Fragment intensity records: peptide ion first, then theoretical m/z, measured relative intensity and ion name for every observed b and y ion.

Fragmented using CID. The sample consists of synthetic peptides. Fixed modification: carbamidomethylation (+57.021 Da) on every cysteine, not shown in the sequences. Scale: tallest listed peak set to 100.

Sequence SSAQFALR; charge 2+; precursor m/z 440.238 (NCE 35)
175.119 52 (y1+) / 246.108 9 (b3+) / 288.203 31 (y2+) / 317.687 10 (y5++) / 359.240 48 (y3+) / 374.167 37 (b4+)
396.722 15 (y7++) / 506.309 100 (y4+) / 521.235 21 (b5+) / 592.273 13 (b6+) / 634.367 56 (y5+) / 705.404 83 (y6+)
792.436 2 (y7+)

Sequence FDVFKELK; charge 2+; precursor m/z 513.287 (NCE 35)
147.113 4 (y1+) / 260.197 79 (y2+) / 263.103 45 (b2+) / 332.705 2 (y5++) / 362.171 21 (b3+) / 382.239 60 (y6++)
383.692 2 (b6++) / 389.239 12 (y3+) / 440.234 46 (b7++) / 517.334 6 (y4+) / 637.334 11 (b5+) / 664.403 79 (y5+)
763.471 79 (y6+) / 766.377 100 (b6+) / 878.498 14 (y7+) / 879.461 30 (b7+)

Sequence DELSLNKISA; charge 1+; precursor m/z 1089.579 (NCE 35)
358.161 1 (b3+) / 418.266 3 (y4+) / 445.193 1 (b4+) / 532.309 4 (y5+) / 558.277 2 (b5+) / 645.393 2 (y6+)
672.320 6 (b6+) / 732.425 4 (y7+) / 800.415 12 (b7+) / 845.509 6 (y8+) / 913.499 100 (b8+) / 974.552 28 (y9+)
1000.531 33 (b9+)

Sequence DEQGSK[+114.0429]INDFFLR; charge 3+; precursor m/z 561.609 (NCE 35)
175.119 2 (y1+) / 218.139 1 (y3++) / 245.077 22 (b2+) / 288.203 7 (y2+) / 291.674 2 (y4++) / 349.187 1 (y5++)
373.135 10 (b3+) / 380.167 1 (b6++) / 406.208 18 (y6++) / 430.157 5 (b4+) / 435.271 37 (y3+) / 436.709 14 (b7++)
462.751 15 (y7++) / 493.731 10 (b8++) / 517.189 9 (b5+) / 551.244 10 (b9++) / 582.340 28 (y4+) / 583.819 17 (y8++)
624.778 10 (b10++) / 627.336 14 (y9++) / 655.846 100 (y10++) / 697.367 27 (y5+) / 698.312 11 (b11++) / 719.875 45 (y11++)
754.854 2 (b12++) / 759.327 7 (b6+) / 811.410 33 (y6+) / 872.411 11 (b7+) / 924.494 3 (y7+) / 1101.481 1 (b9+)

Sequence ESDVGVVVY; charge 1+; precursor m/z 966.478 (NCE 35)
431.177 3 (b4+) / 488.199 3 (b5+) / 536.308 2 (y5+) / 587.267 27 (b6+) / 635.376 3 (y6+) / 686.336 71 (b7+)
750.403 2 (y7+) / 785.404 100 (b8+)